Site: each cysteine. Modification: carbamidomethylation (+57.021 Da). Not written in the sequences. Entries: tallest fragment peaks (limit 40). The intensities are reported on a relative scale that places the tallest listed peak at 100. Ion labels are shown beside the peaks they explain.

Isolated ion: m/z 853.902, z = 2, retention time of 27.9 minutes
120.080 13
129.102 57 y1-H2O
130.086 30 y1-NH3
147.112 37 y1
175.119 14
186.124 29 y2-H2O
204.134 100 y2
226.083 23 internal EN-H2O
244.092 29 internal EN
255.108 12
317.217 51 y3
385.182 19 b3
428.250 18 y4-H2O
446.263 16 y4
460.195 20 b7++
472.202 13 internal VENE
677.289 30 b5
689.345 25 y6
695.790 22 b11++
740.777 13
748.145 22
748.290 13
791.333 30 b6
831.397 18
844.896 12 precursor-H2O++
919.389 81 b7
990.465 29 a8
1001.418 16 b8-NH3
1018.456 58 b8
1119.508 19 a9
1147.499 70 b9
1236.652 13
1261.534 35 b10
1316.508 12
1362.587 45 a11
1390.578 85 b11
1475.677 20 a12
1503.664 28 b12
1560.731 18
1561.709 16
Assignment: [Acetyl]-ADRYENQVENELGK, 99%
Chemical formula: C71H111N21O28
Monoisotopic mass: 1705.7907 Da
Intensity explained: 86%
Bonds covered: 10 of 13
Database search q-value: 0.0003

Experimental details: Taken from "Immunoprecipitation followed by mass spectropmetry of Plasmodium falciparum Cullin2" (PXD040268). In terms of species, the sample is from Plasmodium falciparum 3D7. The sample: material: asexual blood-stage parasites (saponin-isolated); genotype: PfCullin-2-cDDHA knock-in (HA-tagged); treatment: bait PfCullin-2-HA; extract: anti-HA immunoprecipitate. The digestion used trypsin. Fragmentation by HCD; spectra measured on Q Exactive HF.